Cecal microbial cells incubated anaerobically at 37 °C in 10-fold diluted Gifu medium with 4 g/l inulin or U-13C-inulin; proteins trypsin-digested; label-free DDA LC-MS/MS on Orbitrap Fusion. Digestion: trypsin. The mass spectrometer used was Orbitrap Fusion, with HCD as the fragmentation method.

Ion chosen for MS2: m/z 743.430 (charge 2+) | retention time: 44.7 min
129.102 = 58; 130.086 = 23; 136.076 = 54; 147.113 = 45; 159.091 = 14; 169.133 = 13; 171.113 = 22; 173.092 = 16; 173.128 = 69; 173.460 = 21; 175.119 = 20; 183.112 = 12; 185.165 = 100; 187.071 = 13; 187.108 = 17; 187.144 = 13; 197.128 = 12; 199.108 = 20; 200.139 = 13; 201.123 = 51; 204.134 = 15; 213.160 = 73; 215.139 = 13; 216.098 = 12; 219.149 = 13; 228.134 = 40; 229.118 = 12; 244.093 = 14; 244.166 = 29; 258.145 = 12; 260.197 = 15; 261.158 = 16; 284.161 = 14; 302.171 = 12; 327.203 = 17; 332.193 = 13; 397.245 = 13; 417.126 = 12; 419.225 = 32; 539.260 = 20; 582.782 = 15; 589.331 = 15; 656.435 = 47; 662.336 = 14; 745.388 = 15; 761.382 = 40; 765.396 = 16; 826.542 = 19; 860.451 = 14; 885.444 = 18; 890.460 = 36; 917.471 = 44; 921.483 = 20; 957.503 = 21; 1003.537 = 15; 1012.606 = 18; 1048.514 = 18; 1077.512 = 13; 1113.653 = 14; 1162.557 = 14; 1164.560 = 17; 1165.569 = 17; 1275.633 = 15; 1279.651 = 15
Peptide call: TVTATGEGIPTVVIK
Assignment confidence: very high
Calculated mass: 1484.8450 Da | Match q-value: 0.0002 | Residues the ladder does not order: T1-V2, G6-E7, G8-I9, P10-V13
Interpreted peaks:
y1	147.113
y2	260.197
y6	656.435
y8	826.542
y10	1012.606
y11	1113.653
b2	201.123
b3	302.171
y1-H2O	129.102
y1-NH3	130.086
b2-H2O	183.112
b3-H2O	284.161
a2	173.128
int(GEG)	244.093
int(PTVV)	397.245
Further peaks fit a co-eluting peptide: IVLNMGVGDAVSNAK [z=2] - b2 213.160, y3 332.193, y4 419.225, y6 589.331, y8 761.382, y9 860.451, y10 917.471, y11 1048.514, y12 1162.557, y13 1275.633